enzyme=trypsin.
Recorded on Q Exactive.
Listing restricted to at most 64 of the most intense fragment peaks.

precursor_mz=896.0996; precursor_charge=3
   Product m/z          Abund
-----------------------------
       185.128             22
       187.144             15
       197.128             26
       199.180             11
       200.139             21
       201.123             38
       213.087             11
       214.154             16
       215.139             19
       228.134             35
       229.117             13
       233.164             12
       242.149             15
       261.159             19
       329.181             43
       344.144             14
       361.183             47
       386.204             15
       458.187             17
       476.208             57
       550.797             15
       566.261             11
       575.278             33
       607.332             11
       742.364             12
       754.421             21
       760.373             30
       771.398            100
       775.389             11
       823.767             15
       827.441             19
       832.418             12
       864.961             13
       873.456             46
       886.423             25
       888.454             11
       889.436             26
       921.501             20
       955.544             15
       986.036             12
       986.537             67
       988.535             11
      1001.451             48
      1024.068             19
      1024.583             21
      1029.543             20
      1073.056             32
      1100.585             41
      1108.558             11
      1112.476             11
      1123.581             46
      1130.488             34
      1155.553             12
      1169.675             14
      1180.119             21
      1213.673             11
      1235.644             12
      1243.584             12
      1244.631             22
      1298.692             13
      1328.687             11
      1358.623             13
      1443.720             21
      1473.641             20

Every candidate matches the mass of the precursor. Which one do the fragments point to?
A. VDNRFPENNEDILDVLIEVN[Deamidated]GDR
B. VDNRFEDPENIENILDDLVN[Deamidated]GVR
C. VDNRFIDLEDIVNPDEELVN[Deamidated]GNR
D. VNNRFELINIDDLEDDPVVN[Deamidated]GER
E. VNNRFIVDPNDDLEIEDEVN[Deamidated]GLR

Option D.

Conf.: 99%
Assigned peaks: 361.183 y3; 476.208 y4; 575.278 y5; 771.398 y7; 386.204 y7 2+; 886.423 y8; 1001.451 y9; 1130.488 y10; 1243.584 y11; 1358.623 y12; 1473.641 y13; 760.373 b6; 873.456 b7; 986.537 b8; 1100.585 b9; 550.797 b9 2+; 1213.673 b10; 607.332 b10 2+; 1328.687 b11; 1443.720 b12; 1112.476 y10-H2O; 742.364 b6-H2O; 197.128 int(PV); 200.139 int(IN-CO); 201.123 int(ID-CO); 213.087 int(DP); 228.134 int(IN); 229.117 int(ID); 344.144 int(IDD); 458.187 int(NIDD)